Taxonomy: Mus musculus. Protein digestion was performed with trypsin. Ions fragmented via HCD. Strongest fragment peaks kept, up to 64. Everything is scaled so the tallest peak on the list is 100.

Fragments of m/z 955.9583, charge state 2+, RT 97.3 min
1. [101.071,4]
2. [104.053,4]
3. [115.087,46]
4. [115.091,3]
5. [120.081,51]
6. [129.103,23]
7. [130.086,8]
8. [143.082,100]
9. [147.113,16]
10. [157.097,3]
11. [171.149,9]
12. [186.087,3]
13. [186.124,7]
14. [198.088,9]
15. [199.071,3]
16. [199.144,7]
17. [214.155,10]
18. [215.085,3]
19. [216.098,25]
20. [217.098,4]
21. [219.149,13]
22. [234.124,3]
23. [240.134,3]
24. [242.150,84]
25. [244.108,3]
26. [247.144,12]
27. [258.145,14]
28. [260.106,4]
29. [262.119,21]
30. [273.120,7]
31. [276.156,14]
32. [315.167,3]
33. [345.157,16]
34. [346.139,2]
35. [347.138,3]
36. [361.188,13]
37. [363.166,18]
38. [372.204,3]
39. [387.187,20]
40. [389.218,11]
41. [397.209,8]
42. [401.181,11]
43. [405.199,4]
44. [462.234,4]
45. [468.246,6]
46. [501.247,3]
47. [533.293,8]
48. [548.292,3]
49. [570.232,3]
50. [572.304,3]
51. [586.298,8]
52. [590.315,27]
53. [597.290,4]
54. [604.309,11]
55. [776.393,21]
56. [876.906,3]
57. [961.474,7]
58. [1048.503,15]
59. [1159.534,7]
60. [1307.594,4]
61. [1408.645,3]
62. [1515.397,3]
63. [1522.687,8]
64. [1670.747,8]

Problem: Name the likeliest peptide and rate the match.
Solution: [Carbamyl]-VVFNTMQSGQWGKEEK [very likely, 90%]

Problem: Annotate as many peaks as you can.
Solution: b1 143.082 | b2 242.150 | F immonium 120.081 | a1 115.087 | y5 590.315 | int NT 216.098 | y1-H2O 129.103 | y6 776.393 | int FN 262.119 | y3-H2O 387.187 | int FNT 363.166 | y1 147.113 | int FNT-H2O 345.157 | y9 1048.503 | y2-H2O 258.145 | y2 276.156 | int VF-CO 219.149 | int VFN 361.188 | int VF 247.144 | b3 389.218 | b5 604.309 | int QSGQ 401.181 | a2 214.155 | int NT-H2O 198.088 | b5-H2O 586.298 | y4 533.293 | y1-NH3 130.086 | y13 1522.687 | y10-NH3 1159.534 | y8 961.474 | int GK 186.124 | int QSG 273.120 | int MQ 260.106 | M immonium 104.053 | y3 405.199 | int VFNT 462.234 | Q immonium 101.071 | y11 1307.594 | int GKE 315.167 | int WGKE 501.247 | int NTM 347.138 | int GQ 186.087 | y12 1408.645 | int FN-CO 234.124 | int WG 244.108 | int WGK 372.204 | y5-H2O 572.304

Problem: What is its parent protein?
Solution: Galectin-4 (Lgals4, Q8K419), residues 74 to 89.

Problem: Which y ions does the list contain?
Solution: y1, y2, y3, y4, y5, y6, y8, y9, y11, y12 and y13.

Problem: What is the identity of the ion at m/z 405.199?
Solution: m/z 405.199, ion y3, the last 3 residues (EEK), charge 1+.

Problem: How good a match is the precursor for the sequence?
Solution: The computed m/z is 955.9569; the error is therefore +1.5 ppm.